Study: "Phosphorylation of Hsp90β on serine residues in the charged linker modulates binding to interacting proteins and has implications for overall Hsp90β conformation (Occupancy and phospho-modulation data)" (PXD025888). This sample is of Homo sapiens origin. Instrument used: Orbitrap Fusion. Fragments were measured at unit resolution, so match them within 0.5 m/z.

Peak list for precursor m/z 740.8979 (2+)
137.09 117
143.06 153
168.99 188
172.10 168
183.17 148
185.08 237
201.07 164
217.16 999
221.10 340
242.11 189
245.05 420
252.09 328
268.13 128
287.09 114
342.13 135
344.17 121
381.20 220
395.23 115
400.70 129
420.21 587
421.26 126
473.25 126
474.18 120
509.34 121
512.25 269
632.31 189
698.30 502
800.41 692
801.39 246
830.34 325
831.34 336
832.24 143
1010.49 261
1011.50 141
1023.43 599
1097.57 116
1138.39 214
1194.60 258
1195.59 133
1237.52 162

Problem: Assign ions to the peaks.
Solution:
137.09 → y1-H2O
143.06 → b2
172.10 → a3
252.09 → y2
287.09 → b4
400.70 → y8++
420.21 → y4
421.26 → y4 iso1
632.31 → y6
800.41 → y8
801.39 → y8 iso1
831.34 → b10-H2O
832.24 → b10-H2O iso1
1010.49 → y10
1011.50 → y10 iso1
1097.57 → y11
1194.60 → y12
1195.59 → y12 iso1

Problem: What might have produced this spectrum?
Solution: AAGSPSPLPAPDPAPK(+8.01)
Match confidence: high
Alternative assignments: nothing close

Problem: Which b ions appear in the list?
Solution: b2 and b4.